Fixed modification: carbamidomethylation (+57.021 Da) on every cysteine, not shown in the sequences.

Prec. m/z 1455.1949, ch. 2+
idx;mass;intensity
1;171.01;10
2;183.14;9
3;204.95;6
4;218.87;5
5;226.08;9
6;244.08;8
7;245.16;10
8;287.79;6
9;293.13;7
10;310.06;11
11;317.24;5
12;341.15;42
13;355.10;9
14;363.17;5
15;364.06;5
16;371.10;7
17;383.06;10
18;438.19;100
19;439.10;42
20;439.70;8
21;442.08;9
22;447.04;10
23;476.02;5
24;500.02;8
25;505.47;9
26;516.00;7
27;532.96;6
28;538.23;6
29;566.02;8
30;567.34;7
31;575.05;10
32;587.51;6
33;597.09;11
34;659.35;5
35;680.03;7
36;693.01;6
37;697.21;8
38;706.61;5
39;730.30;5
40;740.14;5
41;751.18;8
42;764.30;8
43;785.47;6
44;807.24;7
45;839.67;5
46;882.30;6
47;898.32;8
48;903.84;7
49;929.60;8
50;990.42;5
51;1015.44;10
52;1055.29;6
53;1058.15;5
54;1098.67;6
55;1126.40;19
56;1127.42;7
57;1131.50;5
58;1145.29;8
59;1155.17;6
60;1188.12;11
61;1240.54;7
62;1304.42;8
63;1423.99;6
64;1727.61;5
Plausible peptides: {"KYAFSTAEDLIVDENAMDTDELPPPK": "90%"}
Mods: none
Error: +2.2 ppm
Species: Drosophila melanogaster
Fragment matches: y2 +PK (244.08), y3 +P (341.15), y4 +P (438.19), b3 +KYA (363.17), b5 +FS (597.09), b8 +TAE (898.32), b10 +DL (1126.40), y2-H2O (226.08), b7-H2O (751.18), b10 M+1 (1127.42)

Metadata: The study's record names Drosophila melanogaster and Homo sapiens. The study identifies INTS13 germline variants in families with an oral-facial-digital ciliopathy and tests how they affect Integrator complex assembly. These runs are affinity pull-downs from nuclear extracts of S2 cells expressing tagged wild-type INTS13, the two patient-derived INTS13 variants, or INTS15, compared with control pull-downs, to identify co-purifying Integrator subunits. Protease used: trypsin. The peptides were measured on Orbitrap Fusion. Low-resolution MS/MS; allow 0.5 m/z on fragment masses.